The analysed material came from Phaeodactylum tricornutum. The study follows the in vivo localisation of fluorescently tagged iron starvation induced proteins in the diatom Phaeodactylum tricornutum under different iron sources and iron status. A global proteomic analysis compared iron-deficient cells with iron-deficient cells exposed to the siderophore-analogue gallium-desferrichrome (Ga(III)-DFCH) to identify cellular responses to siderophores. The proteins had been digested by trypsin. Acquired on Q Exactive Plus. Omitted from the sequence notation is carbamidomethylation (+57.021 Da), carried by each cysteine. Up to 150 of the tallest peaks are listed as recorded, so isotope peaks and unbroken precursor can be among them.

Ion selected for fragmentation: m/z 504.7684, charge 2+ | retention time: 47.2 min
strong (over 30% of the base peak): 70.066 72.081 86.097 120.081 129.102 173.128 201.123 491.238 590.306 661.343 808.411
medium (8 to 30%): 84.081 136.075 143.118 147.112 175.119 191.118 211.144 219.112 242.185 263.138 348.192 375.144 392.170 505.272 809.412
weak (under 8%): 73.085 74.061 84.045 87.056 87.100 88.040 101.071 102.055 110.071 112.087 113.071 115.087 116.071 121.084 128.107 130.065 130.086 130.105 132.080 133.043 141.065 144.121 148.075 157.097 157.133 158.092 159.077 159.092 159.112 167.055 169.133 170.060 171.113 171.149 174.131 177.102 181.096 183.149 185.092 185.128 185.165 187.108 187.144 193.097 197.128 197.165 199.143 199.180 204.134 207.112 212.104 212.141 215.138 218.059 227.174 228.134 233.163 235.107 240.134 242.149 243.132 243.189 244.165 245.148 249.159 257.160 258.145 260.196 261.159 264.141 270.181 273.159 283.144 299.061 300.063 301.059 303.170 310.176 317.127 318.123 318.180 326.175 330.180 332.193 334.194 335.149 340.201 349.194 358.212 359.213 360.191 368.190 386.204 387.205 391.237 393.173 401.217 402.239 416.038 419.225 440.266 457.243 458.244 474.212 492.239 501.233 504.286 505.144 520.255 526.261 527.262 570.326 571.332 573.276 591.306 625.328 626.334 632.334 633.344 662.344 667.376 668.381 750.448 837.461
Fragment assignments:
86.097	immonium L/I
120.081	immonium F
173.128	a2
661.343	y6
491.238	y4
808.411	y7
72.081	immonium V
590.306	y5
201.123	b2
129.102	VG-CO internal
392.170	y3
175.119	y1
219.112	FA internal
143.118	AV-CO internal
348.192	b3
191.118	FA-CO internal
809.412	y7 13C
375.144	y3-NH3
158.092	y1-NH3
318.180	FAV internal
662.344	y6 13C
171.113	AV internal
492.239	y4 13C
318.123	y2-NH3
419.225	b4
474.212	y4-NH3
591.306	y5 13C
87.100	immonium L/I 13C
121.084	immonium F 13C
233.163	LF-CO internal
112.087	immonium R-NH3
218.059	GC internal
174.131	a2 13C
349.194	b3 13C
261.159	LF internal
330.180	b3-H2O
130.105	VG-CO internal 13C
401.217	b4-H2O
270.181	AVV internal
171.149	VV-CO internal
157.097	VG internal
73.085	immonium V 13C
133.043	immonium C(cam)
317.127	VGC internal
199.143	VV internal
393.173	y3 13C
144.121	AV-CO internal 13C
335.149	y2
573.276	y5-NH3
332.193	LFA internal
Candidate sequences: {"SLFAVVGCR": "secure, 99%"}
Chemical formula: C44H73N13O12S
Precursor error: +0.0 ppm
Matched intensity: 70%
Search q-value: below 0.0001
Neutral mass: 1007.522 Da
Stretches of unproven order: S1-L2